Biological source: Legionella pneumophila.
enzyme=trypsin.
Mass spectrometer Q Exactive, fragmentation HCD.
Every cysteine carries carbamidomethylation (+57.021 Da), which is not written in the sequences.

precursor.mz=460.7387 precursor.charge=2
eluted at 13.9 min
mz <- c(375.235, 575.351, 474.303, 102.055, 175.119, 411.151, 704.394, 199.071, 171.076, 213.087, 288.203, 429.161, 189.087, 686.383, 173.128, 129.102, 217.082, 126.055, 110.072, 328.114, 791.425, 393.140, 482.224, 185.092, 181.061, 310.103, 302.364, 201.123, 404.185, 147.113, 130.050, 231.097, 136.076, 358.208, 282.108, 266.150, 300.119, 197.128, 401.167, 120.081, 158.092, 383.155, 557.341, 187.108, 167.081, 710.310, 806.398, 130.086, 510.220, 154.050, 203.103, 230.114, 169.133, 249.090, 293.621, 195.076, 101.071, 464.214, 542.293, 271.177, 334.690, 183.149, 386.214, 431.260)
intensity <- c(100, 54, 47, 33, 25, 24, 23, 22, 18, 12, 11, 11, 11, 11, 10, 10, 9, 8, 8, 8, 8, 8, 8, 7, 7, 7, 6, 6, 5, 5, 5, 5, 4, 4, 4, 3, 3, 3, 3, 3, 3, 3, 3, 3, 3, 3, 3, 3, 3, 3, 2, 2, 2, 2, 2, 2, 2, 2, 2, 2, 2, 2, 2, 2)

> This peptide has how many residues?
8 residues.

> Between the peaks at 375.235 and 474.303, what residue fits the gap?
The difference is 99.068, which corresponds to valine (V), residue mass 99.068.

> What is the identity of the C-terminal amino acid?
R, arginine.

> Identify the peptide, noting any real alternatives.
ESETVSLR
Confidence in the match: secure

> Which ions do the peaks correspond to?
[(175.12, "y1"), (288.20, "y2"), (375.24, "y3"), (474.30, "y4"), (575.35, "y5"), (704.39, "y6"), (791.43, "y7"), (217.08, "b2"), (158.09, "y1-17"), (271.18, "y2-17"), (358.21, "y3-17"), (557.34, "y5-18"), (686.38, "y6-18"), (199.07, "b2-18"), (328.11, "b3-18"), (429.16, "b4-18"), (102.06, "a1"), (189.09, "a2"), (173.13, "int TV-28"), (187.11, "int VS"), (201.12, "int TV"), (203.10, "int ET-28"), (213.09, "int ET-18"), (231.10, "int ET")]

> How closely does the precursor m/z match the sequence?
The m/z calculates to 460.7378, so the error is +1.9 ppm.

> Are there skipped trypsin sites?
No, none.